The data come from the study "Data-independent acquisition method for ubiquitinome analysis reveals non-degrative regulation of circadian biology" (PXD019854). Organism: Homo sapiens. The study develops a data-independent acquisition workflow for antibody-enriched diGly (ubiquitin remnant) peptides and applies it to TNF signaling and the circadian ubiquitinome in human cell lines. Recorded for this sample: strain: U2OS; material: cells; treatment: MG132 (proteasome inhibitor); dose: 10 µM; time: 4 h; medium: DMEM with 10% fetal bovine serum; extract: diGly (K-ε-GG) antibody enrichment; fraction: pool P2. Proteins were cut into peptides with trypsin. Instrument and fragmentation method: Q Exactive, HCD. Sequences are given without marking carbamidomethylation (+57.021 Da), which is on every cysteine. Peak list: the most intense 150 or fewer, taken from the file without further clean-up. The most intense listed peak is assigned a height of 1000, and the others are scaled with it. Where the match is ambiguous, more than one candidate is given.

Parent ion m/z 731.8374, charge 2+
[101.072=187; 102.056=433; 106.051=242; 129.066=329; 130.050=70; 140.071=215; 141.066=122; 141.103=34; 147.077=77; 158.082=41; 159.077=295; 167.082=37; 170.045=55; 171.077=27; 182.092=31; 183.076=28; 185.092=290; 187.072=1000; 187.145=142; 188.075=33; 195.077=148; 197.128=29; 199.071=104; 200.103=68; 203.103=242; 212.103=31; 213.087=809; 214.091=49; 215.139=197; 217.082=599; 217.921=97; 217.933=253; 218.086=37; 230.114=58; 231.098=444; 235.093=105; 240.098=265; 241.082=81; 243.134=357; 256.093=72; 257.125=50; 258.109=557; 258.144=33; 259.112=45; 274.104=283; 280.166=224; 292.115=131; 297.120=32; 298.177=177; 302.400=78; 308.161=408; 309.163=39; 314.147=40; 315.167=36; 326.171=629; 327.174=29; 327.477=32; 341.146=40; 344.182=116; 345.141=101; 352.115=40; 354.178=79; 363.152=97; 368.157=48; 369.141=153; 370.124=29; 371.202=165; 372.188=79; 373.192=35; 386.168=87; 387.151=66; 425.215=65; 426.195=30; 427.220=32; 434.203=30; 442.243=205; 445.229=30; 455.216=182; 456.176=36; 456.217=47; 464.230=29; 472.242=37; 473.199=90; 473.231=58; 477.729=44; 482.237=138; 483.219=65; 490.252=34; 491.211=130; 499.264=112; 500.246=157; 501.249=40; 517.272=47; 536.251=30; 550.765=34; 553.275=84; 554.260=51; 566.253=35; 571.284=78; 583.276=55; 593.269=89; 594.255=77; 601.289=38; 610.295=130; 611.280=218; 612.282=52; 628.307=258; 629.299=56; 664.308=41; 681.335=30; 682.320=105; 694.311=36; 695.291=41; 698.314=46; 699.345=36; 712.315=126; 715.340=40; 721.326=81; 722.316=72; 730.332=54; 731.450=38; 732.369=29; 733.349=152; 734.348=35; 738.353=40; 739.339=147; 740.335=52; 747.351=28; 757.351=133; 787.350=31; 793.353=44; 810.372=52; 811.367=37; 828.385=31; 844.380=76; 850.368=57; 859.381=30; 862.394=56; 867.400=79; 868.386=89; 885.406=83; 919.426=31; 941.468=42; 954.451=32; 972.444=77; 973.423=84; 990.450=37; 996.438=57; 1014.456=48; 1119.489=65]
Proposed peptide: ETIEQEK(gg)QAGES [high]
Modifications: a diglycine remnant of ubiquitin on K7
Calculated mass: 1461.6583 Da
Intensity explained: 47%
Cleavages seen: 9 of 11
Protein's organism: Homo sapiens
Stretches of unproven order: E1-T2, E6-K7
Matched peaks:
- 101.072: Imm-Q
- 102.056: a1
- 106.051: y1
- 203.103: a2
- 213.087: b2-18
- 214.091: b2-18 M+1
- 217.082: y2-18
- 218.086: y2-18 M+1
- 231.098: b2
- 235.093: y2
- 240.098: internal AGE-18
- 257.125: internal QAG
- 258.109: internal AGE
- 259.112: internal AGE M+1
- 274.104: y3-18
- 292.115: y3
- 326.171: b3-18
- 327.174: b3-18 M+1
- 344.182: b3
- 345.141: y4-18
- 363.152: y4
- 369.141: internal EQE-18
- 386.168: internal QAGE
- 387.151: internal EQE
- 442.243: internal K(gg)QA
- 445.229: a4
- 455.216: b4-18
- 456.217: b4-18 M+1
- 472.242: internal TIEQ
- 473.199: y5-18
- 473.231: b4
- 477.729: b7-18(2+)
- 482.237: internal QEK(gg)-18
- 491.211: y5
- 499.264: internal K(gg)QAG
- 500.246: internal QEK(gg)
- 501.249: internal QEK(gg) M+1
- 550.765: b8(2+)
- 571.284: internal EK(gg)QA
- 583.276: b5-18
- 601.289: b5
- 628.307: internal QEK(gg)Q
- 712.315: b6-18
- 715.340: y6-18
- 844.380: y7-18
- 862.394: y7
- 954.451: b7-18
- 972.444: y8-18
- 973.423: y8-17
- 990.450: y8
- 1119.489: y9